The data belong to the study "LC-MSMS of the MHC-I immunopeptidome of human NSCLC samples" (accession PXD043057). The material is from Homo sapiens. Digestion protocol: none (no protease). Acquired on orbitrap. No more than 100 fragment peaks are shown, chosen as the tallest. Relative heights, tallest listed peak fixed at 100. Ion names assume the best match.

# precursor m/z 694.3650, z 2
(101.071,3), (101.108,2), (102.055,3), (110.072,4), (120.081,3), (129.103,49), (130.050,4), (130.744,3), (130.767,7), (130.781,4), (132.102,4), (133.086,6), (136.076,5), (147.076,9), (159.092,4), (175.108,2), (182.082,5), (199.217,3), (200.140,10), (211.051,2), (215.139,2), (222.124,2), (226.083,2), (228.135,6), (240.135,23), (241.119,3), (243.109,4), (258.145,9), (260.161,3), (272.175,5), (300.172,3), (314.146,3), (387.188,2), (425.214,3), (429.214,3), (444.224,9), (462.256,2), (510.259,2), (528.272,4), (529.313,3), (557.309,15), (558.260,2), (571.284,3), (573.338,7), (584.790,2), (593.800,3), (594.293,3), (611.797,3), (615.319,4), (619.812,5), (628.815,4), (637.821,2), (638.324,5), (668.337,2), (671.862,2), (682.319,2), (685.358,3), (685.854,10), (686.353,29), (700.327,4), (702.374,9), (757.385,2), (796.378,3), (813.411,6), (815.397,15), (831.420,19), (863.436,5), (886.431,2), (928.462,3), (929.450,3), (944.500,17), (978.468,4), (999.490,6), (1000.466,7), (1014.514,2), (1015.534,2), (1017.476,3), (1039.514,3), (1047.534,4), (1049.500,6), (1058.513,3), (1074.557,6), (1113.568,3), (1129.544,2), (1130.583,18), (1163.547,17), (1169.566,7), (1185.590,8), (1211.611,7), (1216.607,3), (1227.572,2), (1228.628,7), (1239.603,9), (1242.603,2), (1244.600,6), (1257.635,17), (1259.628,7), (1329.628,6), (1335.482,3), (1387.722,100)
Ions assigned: y(1) +L at 132.102, y(5) at 573.338, y(6) +E at 702.374, y(7) +E at 831.420, y(8) +I at 944.500, y(9) +W at 1130.583, y(10) +E at 1259.628, b(2) +KE at 258.145, b(3) +W at 444.224, b(4) +I at 557.309, b(5) +E at 686.353, b(6) +E at 815.397, b(9) +KNQ at 1185.590, b(10)++ +A at 628.815, y(7)-H2O at 813.411, y(9)-NH3 at 1113.568, y(10)-NH3 at 1242.603, b(2)-H2O at 240.135, b(2)-NH3 at 241.119, b(5)-H2O at 668.337, b(8)-H2O at 1039.514, b(9)-NH3++ at 584.790, b(10)-NH3 at 1239.603, b(10)-H2O++ at 619.812, a(1) at 101.108, a(4) at 529.313, precursor-H2O++ at 685.358, precursor-NH3++ at 685.854, precursor at 1387.722, internal NQA at 314.146, internal EEK at 387.188, internal EWI at 429.214, internal EWIE at 558.260, imm(Q) at 101.071, imm(E) at 102.055, imm(W) at 159.092
Plausible peptides: {"KEWIEEKNQAL": "99%"}
Modifications: none; Theoretical neutral mass: 1386.7143 Da; Share of listed intensity explained: 53%; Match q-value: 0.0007; Source protein: Spectrin alpha chain, non-erythrocytic 1 (SPTAN1, Q13813); Species: Homo sapiens; Measured neutral mass: 1386.715 Da; Residues whose order the peaks leave open: K7-Q9